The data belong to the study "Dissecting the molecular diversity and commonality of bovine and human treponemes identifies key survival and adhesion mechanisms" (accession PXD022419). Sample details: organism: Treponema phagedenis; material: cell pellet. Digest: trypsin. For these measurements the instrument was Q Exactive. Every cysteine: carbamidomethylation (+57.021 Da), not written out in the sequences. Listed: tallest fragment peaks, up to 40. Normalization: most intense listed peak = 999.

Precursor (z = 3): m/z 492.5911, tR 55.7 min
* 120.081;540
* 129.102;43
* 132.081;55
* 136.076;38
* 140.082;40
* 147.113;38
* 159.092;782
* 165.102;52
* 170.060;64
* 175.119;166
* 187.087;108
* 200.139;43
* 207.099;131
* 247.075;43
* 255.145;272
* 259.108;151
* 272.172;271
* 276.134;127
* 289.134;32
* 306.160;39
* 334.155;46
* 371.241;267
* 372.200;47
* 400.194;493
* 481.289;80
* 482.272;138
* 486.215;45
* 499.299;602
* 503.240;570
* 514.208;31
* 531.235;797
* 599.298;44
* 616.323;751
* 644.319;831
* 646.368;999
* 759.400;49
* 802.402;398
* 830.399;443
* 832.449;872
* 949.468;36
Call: RENMLWFQVPR
Assignment confidence: confident
Other contenders: none close
PTMs: none
Monoisotopic mass: 1474.7503 Da
Precursor error: +0.8 ppm
Intensity explained: 90%
Bonds covered: 8 of 10
Neutral mass: 1474.751 Da
What each peak is: 175.119 (y1) | 272.172 (y2) | 371.241 (y3) | 499.299 (y4) | 646.368 (y5) | 832.449 (y6) | 400.194 (b3) | 531.235 (b4) | 644.319 (b5) | 830.399 (b6) | 255.145 (y2-NH3) | 481.289 (y4-H2O) | 482.272 (y4-NH3) | 514.208 (b4-NH3) | 372.200 (a3) | 503.240 (a4) | 616.323 (a5) | 802.402 (a6) | 276.134 (int. FQ) | 306.160 (int. WF-CO) | 334.155 (int. WF) | 120.081 (F immonium) | 159.092 (W immonium)